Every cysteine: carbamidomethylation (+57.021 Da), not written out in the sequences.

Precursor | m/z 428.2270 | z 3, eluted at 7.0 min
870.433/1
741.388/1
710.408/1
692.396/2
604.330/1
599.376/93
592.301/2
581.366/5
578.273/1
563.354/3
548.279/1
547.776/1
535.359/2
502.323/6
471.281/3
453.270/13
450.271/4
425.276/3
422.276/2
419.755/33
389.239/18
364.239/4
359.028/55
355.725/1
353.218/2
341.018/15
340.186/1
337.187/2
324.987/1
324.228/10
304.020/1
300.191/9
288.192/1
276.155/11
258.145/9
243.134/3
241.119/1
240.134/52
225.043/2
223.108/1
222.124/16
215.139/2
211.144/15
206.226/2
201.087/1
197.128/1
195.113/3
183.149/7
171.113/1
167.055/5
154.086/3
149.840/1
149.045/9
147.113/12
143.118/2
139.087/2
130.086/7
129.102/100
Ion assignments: 147.113 [y1 +K], 276.155 [y2 +E], 604.330 [y5 +AEK], 741.388 [y6 +H], 870.433 [y7 +E], 592.301 [y10(2+) +AEI], 171.113 [b2 +VA], 129.102 [y1-H2O], 130.086 [y1-NH3], 258.145 [y2-H2O], 547.776 [y9-H2O(2+)], 143.118 [a2], 548.279 [y9-H2O(2+) isotope]
Peptide matches: {"VAEIEHAEKEK": "90%"}
Theoretical neutral mass: 1281.6565 Da; Error: +2.1 ppm; Explained intensity: 27%; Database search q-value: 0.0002; Source protein: T-complex protein 1 subunit beta (CCT2, P78371); Organism: Homo sapiens; Stretches of unproven order: E3-I4, A7-K9

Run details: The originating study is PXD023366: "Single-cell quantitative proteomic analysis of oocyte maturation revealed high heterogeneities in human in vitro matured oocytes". The biological source of the sample is Homo sapiens. Experimental condition: material: oocyte (single cell); time: metaphase II; treatment: in vitro maturation. Digestion was done with trypsin. The measurements used Q Exactive HF as the mass spectrometer and HCD for fragmentation.